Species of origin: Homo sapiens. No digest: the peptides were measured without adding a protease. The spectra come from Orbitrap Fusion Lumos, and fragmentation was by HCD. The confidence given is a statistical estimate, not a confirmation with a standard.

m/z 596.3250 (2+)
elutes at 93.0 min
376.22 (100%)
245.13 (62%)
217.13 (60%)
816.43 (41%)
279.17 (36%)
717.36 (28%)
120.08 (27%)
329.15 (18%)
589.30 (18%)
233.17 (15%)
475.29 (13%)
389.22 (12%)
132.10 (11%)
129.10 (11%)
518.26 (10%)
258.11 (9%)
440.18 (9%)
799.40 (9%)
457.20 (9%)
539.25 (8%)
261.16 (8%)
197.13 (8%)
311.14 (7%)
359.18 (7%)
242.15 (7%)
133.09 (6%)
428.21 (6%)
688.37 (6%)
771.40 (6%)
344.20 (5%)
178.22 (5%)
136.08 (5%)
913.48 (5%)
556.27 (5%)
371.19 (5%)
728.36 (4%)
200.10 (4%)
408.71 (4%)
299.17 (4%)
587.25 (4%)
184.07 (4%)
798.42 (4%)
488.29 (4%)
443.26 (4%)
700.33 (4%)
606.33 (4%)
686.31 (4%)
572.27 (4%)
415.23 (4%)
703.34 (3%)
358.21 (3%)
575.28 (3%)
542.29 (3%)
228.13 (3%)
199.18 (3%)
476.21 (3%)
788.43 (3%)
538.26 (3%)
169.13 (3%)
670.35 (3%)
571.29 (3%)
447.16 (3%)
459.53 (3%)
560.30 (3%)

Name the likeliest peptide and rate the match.
FLQEAQVPFL
How sure: 0.99

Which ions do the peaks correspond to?
376.22 (y3), 245.13 (PF internal), 217.13 (PF-CO internal), 816.43 (b7), 279.17 (y2), 717.36 (b6), 120.08 (immonium F), 329.15 (QEA internal), 589.30 (b5), 233.17 (a2), 475.29 (y4), 389.22 (b3), 132.10 (y1), 518.26 (b4), 258.11 (QE internal), 799.40 (b7-NH3), 457.20 (QEAQ internal), 261.16 (b2), 197.13 (VP internal), 311.14 (QEA-H2O internal), 242.15 (LQ internal), 428.21 (EAQV internal), 344.20 (VPF internal), 913.48 (b8), 371.19 (LQE internal), 200.10 (AQ internal), 299.17 (AQV internal), 798.42 (b7-H2O), 700.33 (b6-NH3), 572.27 (b5-NH3), 358.21 (y3-H2O), 228.13 (QV internal), 788.43 (a7), 169.13 (VP-CO internal), 571.29 (b5-H2O)